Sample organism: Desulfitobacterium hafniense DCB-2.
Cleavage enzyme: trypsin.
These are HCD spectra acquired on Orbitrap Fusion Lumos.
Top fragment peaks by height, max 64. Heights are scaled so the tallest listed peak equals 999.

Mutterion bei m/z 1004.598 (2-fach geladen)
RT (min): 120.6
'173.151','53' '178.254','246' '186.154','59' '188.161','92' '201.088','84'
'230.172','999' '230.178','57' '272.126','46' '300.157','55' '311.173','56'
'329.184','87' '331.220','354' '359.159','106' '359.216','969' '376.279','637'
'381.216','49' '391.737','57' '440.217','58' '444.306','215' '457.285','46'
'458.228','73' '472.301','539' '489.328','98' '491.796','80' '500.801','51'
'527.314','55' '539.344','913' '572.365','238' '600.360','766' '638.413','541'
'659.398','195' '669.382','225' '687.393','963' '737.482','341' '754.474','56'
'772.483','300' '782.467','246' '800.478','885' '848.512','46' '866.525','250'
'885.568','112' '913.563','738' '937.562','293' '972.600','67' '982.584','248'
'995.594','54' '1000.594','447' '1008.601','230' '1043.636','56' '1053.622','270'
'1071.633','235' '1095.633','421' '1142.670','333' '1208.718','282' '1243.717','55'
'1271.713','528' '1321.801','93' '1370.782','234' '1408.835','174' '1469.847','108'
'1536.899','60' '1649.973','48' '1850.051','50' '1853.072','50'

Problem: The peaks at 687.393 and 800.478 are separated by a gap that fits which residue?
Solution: The difference is 113.085, which corresponds to leucine or isoleucine (L/I), residue mass 113.084.

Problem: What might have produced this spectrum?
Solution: [TMT6plex]-ELQSLLSAAEVVYK[TMT6plex]
Match probability: 99%
Close rivals: none found

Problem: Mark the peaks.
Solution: {"tag ion": 230.17, "b1": 359.22, "b4": 687.39, "y2": 539.34, "b5": 800.48, "b3": 600.36, "b6": 913.56, "y1": 376.28, "y3": 638.41, "b2": 472.30, "b10": 1271.71, "b7": 1000.59, "y8": 1095.63, "a1": 331.22, "y4": 737.48, "b9": 1142.67, "a5": 772.48, "y6": 937.56, "y9": 1208.72, "b8-H2O": 1053.62, "y5": 866.53, "b7-H2O": 982.58, "b5-H2O": 782.47, "a3": 572.37, "b8": 1071.63, "b11": 1370.78, "y7": 1008.60, "b4-H2O": 669.38, "a2": 444.31, "a4": 659.40, "y11": 1408.84, "a6": 885.57, "b12": 1469.85, "internal-SAAE": 359.16, "y10": 1321.80, "internal-LQS": 329.18, "internal-AE": 201.09, "a7": 972.60, "y12": 1536.90, "a8": 1043.64, "internal-LQS-H2O": 311.17, "internal-AEV": 300.16, "a10": 1243.72, "prec-H2O++": 995.59, "y13": 1649.97, "internal-AAE": 272.13, "y5-H2O": 848.51}

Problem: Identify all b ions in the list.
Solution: b1, b2, b3, b4, b5, b6, b7, b8, b9, b10, b11 and b12.

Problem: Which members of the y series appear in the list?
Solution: y1, y2, y3, y4, y5, y6, y7, y8, y9, y10, y11, y12 and y13.

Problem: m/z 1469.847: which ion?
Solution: The ion b12 gives the peak at m/z 1469.847; it corresponds to the first 12 residues (ELQSLLSAAEVV), charge 1+.